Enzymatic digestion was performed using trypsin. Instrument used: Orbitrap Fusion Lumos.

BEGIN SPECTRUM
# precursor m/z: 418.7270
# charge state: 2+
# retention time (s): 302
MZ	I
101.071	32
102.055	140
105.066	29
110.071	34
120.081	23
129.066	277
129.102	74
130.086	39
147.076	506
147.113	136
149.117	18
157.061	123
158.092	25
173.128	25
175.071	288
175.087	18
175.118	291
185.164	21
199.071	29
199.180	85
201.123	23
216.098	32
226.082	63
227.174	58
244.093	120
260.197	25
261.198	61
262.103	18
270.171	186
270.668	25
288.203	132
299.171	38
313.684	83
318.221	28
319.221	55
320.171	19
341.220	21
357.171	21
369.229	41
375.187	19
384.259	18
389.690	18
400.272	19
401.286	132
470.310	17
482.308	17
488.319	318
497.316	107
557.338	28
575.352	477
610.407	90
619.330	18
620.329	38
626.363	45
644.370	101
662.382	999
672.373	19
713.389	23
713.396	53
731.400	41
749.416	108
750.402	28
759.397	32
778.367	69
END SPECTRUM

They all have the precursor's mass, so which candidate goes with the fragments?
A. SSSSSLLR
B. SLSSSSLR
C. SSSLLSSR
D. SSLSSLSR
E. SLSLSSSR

A, which is SSSSSLLR. Matched b and y fragment ions: 9 for A, 5 for B, 7 for C, 5 for D and 3 for E.

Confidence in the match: 0.99
Peak labels: y6 at 662.382, a2 at 147.076, y5 at 575.352, y4 at 488.319, y1 at 175.118, b2 at 175.071, y2 at 288.203, y3 at 401.286, b2-H2O at 157.061, b3-H2O at 244.093, y7 at 749.416, y6-H2O at 644.370, internal LL-CO at 199.180, internal LL at 227.174, y7-H2O at 731.400, y5-H2O at 557.338, y1-NH3 at 158.092, internal SL-CO at 173.128, internal SL at 201.123, internal SSSL at 375.187, y3-NH3 at 384.259, b3 at 262.103, y4-H2O at 470.310